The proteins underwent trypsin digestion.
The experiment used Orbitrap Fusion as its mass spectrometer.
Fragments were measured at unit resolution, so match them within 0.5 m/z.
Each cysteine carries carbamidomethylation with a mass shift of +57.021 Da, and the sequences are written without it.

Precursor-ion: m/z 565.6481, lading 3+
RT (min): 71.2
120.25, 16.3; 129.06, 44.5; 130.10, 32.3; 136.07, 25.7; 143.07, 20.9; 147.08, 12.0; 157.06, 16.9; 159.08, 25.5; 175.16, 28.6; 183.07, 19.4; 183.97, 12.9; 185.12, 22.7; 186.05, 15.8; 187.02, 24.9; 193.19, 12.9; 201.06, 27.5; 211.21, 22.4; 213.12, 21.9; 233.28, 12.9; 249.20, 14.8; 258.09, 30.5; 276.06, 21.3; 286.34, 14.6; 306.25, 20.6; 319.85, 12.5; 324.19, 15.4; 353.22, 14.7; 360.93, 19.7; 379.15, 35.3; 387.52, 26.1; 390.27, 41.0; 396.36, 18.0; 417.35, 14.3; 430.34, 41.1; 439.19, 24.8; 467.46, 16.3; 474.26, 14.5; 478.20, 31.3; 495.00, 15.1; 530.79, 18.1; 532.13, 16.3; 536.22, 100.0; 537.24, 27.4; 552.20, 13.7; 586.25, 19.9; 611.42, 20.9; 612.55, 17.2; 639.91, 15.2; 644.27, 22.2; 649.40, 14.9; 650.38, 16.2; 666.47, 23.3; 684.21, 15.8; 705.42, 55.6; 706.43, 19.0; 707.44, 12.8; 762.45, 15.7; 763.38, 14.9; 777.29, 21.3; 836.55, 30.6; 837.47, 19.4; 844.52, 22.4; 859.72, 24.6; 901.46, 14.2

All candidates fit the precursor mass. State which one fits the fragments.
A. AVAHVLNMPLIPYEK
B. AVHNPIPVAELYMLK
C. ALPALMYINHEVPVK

A

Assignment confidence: secure, 99%
Identified fragments: y1 at 147.08, y2 at 276.06, y3 at 439.19, y4 at 536.22, y5 at 649.40, y6 at 762.45, y7(2+) at 430.34, b4 at 379.15, b5 at 478.20, b7 at 705.42, b7(2+) at 353.22, b8 at 836.55, b9(2+) at 467.46, y1-H2O at 129.06, y2-H2O at 258.09, a2 at 143.07, immonium Y at 136.07, y4+i at 537.24, b7+i at 706.43, b8+i at 837.47